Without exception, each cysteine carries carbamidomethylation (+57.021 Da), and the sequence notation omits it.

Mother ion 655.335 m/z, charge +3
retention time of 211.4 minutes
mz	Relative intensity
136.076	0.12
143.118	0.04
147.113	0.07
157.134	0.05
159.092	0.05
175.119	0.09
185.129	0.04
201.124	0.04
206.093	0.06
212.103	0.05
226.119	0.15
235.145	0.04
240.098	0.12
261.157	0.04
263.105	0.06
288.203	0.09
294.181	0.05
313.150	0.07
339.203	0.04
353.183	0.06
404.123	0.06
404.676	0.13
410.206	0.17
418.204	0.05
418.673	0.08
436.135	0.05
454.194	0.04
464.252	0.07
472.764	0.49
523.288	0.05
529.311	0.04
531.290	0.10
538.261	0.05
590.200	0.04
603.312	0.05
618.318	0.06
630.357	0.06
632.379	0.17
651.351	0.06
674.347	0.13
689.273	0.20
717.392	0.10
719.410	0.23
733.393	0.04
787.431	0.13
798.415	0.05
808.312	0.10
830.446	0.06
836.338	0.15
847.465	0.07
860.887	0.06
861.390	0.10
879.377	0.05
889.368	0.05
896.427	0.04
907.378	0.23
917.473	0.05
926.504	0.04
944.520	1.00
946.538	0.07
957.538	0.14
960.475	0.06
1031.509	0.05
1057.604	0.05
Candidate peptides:
#1 VCGGEWFALPQSPQLFK, probable, 90%
Mods: only the fixed ones; Matched intensity: 59%; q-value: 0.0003
What each peak is: 147.113 is y1 | 157.134 is internal AL-CO | 159.092 is W immonium | 185.129 is internal AL | 226.119 is internal PQ | 294.181 is y2 | 313.150 is internal PQS | 339.203 is internal LPQ | 404.123 is internal CGGE | 410.206 is internal PQSP | 464.252 is y8-NH3++ | 472.764 is y8++ | 529.311 is y9++ | 538.261 is internal PQSPQ | 632.379 is y5 | 651.351 is internal PQSPQL | 689.273 is b6 | 719.410 is y6 | 830.446 is y7-NH3 | 836.338 is b7 | 847.465 is y7 | 879.377 is a8 | 889.368 is b8-H2O | 907.378 is b8 | 926.504 is y8-H2O | 944.520 is y8 | 1057.604 is y9

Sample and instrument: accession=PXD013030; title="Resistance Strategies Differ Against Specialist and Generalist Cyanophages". The study examines how naturally resistant marine Synechococcus cyanobacteria resist infection by specialist and generalist cyanophages, and whether resistance acts outside the cell (blocking entry) or inside it (arrest during infection). Proteomics was run on cyanobacterial cultures infected with cyanophages, plus an uninfected culture. The sample: organism: Synechococcus; treatment: cyanophage infection. Proteins were proteolysed with trypsin. The peptide ions were fragmented by HCD; the mass spectrometer was Q Exactive.